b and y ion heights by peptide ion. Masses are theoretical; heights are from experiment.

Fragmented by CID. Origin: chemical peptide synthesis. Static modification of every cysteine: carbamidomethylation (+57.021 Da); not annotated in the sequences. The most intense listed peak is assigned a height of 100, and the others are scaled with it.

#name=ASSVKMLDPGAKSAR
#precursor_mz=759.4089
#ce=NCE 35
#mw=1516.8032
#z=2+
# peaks
246.108(1) b3
246.156(1) y2
333.188(1) y3
345.177(1) b4
359.202(1) b7(2+)
401.214(1) y8(2+)
461.283(2) y4
473.272(1) b5
523.277(1) y10(2+)
529.271(1) b11(2+)
532.320(1) y5
587.324(8) y11(2+)
589.342(1) y6
593.318(1) b12(2+)
604.312(5) b6
636.834(3) b13(2+)
636.858(3) y12(2+)
672.353(1) b14(2+)
680.374(3) y13(2+)
686.394(100) y7
717.396(6) b7
801.421(7) y8
832.423(52) b8
914.505(8) y9
929.476(1) b9
986.498(1) b10
1045.546(13) y10
1057.535(1) b11
1173.641(3) y11
1185.630(1) b12
1272.662(1) b13
1272.709(1) y12
1343.699(1) b14

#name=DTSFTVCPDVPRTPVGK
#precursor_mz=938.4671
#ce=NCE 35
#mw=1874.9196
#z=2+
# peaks
303.203(1) y3
304.114(3) b3
400.255(10) y4
427.266(4) y8(2+)
451.182(2) b4
501.303(8) y5
533.306(3) y10(2+)
552.230(7) b5
613.322(9) y11(2+)
651.298(11) b6
657.404(5) y6
662.856(5) y12(2+)
688.319(2) b12(2+)
713.380(11) y13(2+)
738.843(6) b13(2+)
754.457(100) y7
786.914(10) y14(2+)
787.369(10) b14(2+)
811.329(13) b7
830.430(14) y15(2+)
836.904(4) b15(2+)
853.525(72) y8
865.414(4) b16(2+)
880.954(42) y16(2+)
908.382(11) b8
968.552(5) y9
1023.409(11) b9
1065.605(79) y10
1122.477(35) b10
1219.530(1) b11
1225.636(65) y11
1324.704(31) y12
1375.631(4) b12
1425.752(7) y13
1476.679(7) b13
1572.820(1) y14
1573.732(1) b14
1672.800(3) b15
1729.821(1) b16

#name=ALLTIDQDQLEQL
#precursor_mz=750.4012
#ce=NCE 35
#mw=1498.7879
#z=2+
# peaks
260.160(14) y2
298.213(16) b3
389.203(11) y3
399.260(20) b4
502.287(18) y4
512.344(47) b5
627.371(14) b6
630.346(18) y5
755.430(8) b7
870.457(16) b8
873.431(13) y7
988.458(100) y8
998.515(22) b9
1101.542(25) y9
1111.599(34) b10
1202.590(34) y10
1240.642(64) b11
1315.674(1) y11
1368.701(3) b12
1428.758(1) y12

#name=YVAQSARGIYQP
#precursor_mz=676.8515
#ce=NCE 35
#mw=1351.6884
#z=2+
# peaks
244.129(2) y2
263.139(1) b2
334.176(2) b3
367.203(1) y6(2+)
407.193(5) y3
417.217(1) b8(2+)
446.238(1) y8(2+)
462.235(2) b4
473.759(1) b9(2+)
510.267(1) y9(2+)
520.277(1) y4
545.786(3) y10(2+)
549.267(1) b5
555.291(6) b10(2+)
577.298(1) y5
595.320(1) y11(2+)
619.320(100) b11(2+)
733.399(2) y6
776.405(4) b7
804.436(2) y7
833.426(1) b8
891.468(2) y8
946.510(20) b9
1019.527(1) y9
1090.564(2) y10
1109.574(16) b10
1189.632(1) y11
1237.632(12) b11

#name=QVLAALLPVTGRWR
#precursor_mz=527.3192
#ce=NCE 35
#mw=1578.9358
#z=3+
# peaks
175.119(1) y1
181.103(1) y2(2+)
228.134(10) b2
259.153(1) y3(2+)
338.188(2) y5(2+)
341.218(5) b3
361.198(2) y2
412.255(4) b4
436.248(42) y7(2+)
483.293(8) b5
492.791(60) y8(2+)
549.333(100) y9(2+)
584.851(100) y10(2+)
596.377(2) b6
610.380(1) b12(2+)
620.370(93) y11(2+)
675.369(5) y5
676.912(64) y12(2+)
703.419(2) b13(2+)
709.461(2) b7
726.446(5) y13(2+)
774.437(1) y6
871.490(1) y7
905.582(1) b9

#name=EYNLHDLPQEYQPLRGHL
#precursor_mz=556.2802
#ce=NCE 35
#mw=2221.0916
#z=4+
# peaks
199.127(1) y5(3+)
231.478(1) y6(3+)
269.161(1) y2
274.164(1) y7(3+)
293.113(1) b2
298.187(1) y5(2+)
326.182(1) y3
328.519(1) y8(3+)
329.153(1) b5(2+)
346.714(1) y6(2+)
371.533(1) y9(3+)
386.667(1) b6(2+)
407.156(1) b3
410.743(1) y7(2+)
414.219(1) y10(3+)
443.209(1) b7(2+)
446.570(100) y11(3+)
482.283(3) y4
484.265(1) y12(3+)
492.275(10) y8(2+)
520.240(1) b4
568.294(4) y14(3+)
605.988(3) y15(3+)
620.825(13) y10(2+)
632.979(1) b15(3+)
644.003(7) y16(3+)
651.987(2) b16(3+)
657.299(1) b5
669.352(31) y11(2+)
692.420(4) y6
697.673(1) b17(3+)
698.357(1) y17(3+)
701.817(1) b11(2+)
725.894(1) y12(2+)
765.847(1) b12(2+)
772.326(1) b6
783.407(1) y13(2+)
814.373(1) b13(2+)
820.479(1) y7
870.915(1) b14(2+)
885.410(2) b7
965.500(1) y16(2+)
977.476(1) b16(2+)
982.463(1) b8
983.542(1) y8
1110.521(1) b9
1112.585(1) y9
1239.564(1) b10

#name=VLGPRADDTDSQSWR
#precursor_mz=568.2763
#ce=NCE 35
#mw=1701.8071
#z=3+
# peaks
175.119(1) y1
181.103(1) y2(2+)
213.160(10) b2
224.619(1) y3(2+)
270.181(1) b3
288.648(1) y4(2+)
297.690(1) b6(2+)
332.164(3) y5(2+)
355.203(1) b7(2+)
361.198(4) y2
367.234(1) b4
389.678(2) y6(2+)
412.717(1) b8(2+)
440.201(2) y7(2+)
448.230(14) y3
463.241(5) b9(2+)
497.715(2) y8(2+)
520.754(14) b10(2+)
523.335(1) b5
555.228(4) y9(2+)
564.270(1) b11(2+)
576.289(6) y4
594.372(1) b6
628.299(8) b12(2+)
663.321(11) y5
671.815(3) b13(2+)
709.399(1) b7
717.324(5) y12(2+)
745.835(100) y13(2+)
778.348(5) y6
802.377(9) y14(2+)
824.426(2) b8
879.396(1) y7
925.474(3) b9
994.422(1) y8
1040.501(3) b10
1109.449(1) y9
1127.533(1) b11
1180.487(1) y10
1342.623(1) b13

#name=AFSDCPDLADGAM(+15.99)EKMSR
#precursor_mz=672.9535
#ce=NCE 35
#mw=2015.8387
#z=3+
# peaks
219.113(4) b2
261.147(2) y4(2+)
262.151(1) y2
306.145(3) b3
399.186(1) y6(2+)
421.172(2) b4
463.215(4) y8(2+)
520.729(1) y9(2+)
521.286(2) y4
556.247(3) y10(2+)
581.202(5) b5
612.789(3) y11(2+)
670.303(1) y12(2+)
718.829(48) y13(2+)
793.282(1) b7
797.364(1) y6
798.844(21) y14(2+)
856.358(19) y15(2+)
868.402(1) y7
899.874(100) y16(2+)
906.366(1) b8
921.871(1) b17(2+)
925.423(2) y8
973.408(1) y17(2+)
977.403(1) b9
1040.450(1) y9
1092.430(1) b10
1111.487(1) y10
1220.489(1) b12

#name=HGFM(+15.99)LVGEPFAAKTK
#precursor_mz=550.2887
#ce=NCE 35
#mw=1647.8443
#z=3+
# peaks
195.088(1) b2
245.099(10) b4(2+)
248.160(2) y2
259.668(1) y5(2+)
301.641(5) b5(2+)
342.156(3) b3
351.176(13) b6(2+)
376.255(4) y3
379.686(13) b7(2+)
381.729(94) y7(2+)
444.208(6) b8(2+)
446.250(2) y8(2+)
447.293(11) y4
474.761(23) y9(2+)
489.191(20) b4
492.734(4) b9(2+)
518.330(24) y5
524.295(8) y10(2+)
566.268(1) b10(2+)
580.837(2) y11(2+)
602.276(57) b5
637.305(9) b12(2+)
654.355(2) y12(2+)
665.398(15) y6
701.344(46) b6
701.353(46) b13(2+)
727.889(9) y13(2+)
751.877(3) b14(2+)
756.400(20) y14(2+)
758.365(24) b7
762.451(100) y7
887.408(62) b8
891.493(4) y8
948.515(39) y9
984.461(1) b9
1047.583(2) y10
1131.529(1) b10
1160.667(1) y11
1202.566(1) b11
1273.603(1) b12

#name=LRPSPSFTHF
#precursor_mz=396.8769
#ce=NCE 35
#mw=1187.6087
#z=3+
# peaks
135.600(1) b2(2+)
166.086(24) y1
184.126(1) b3(2+)
202.600(1) y3(2+)
227.642(9) b4(2+)
270.192(21) b2
276.134(58) y4(2+)
276.169(58) b5(2+)
303.145(4) y2
319.650(100) y5(2+)
319.685(100) b6(2+)
367.245(3) b3
368.177(32) y6(2+)
393.219(2) b7(2+)
404.193(29) y3
411.693(1) y7(2+)
443.743(5) b8(2+)
454.277(81) b4
460.219(26) y8(2+)
512.272(24) b9(2+)
538.270(1) y9(2+)
551.261(96) y4
551.330(96) b5
638.293(42) y5
638.362(42) b6
735.346(3) y6
785.430(1) b7

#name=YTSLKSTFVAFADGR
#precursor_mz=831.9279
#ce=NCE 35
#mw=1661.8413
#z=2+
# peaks
232.140(1) y2
265.118(2) b2
347.167(2) y3
352.150(2) b3
368.193(1) y7(2+)
391.208(1) b7(2+)
418.204(4) y4
441.727(1) y8(2+)
465.234(3) b4
492.251(1) y9(2+)
514.277(1) b9(2+)
535.767(1) y10(2+)
565.273(10) y5
593.329(5) b5
599.814(10) y11(2+)
623.329(1) b11(2+)
636.310(23) y6
656.356(5) y12(2+)
680.361(7) b6
699.872(18) y13(2+)
716.361(1) b13(2+)
735.378(18) y7
750.396(7) y14(2+)
781.409(5) b7
882.447(20) y8
928.477(6) b8
983.495(28) y9
1027.546(7) b9
1070.526(100) y10
1098.583(5) b10
1198.621(23) y11
1245.651(4) b11
1311.706(3) y12
1316.688(2) b12
1398.738(3) y13
1431.715(14) b13
1488.737(1) b14
1499.785(1) y14